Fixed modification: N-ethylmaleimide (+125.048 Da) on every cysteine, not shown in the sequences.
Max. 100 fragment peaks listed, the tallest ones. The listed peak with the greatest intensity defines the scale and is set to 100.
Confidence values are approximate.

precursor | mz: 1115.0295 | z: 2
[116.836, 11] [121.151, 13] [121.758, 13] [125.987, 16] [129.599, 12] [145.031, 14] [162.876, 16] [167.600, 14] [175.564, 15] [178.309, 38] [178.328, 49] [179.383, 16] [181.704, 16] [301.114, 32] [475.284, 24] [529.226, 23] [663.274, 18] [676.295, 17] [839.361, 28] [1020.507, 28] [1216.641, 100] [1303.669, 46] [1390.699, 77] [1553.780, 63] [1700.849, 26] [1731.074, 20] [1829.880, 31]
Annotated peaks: no ion series assigned
Best hit: not identified

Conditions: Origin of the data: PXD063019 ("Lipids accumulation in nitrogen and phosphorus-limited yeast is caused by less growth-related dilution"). Species listed for the study: Yarrowia lipolytica and Rhodotorula toruloides. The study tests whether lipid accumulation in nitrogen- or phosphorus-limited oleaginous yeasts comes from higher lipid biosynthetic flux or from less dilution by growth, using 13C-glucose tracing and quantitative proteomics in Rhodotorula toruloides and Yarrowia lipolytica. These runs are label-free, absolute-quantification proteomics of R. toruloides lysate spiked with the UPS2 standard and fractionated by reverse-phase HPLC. Proteins were cut into peptides with trypsin. Fragmented using HCD.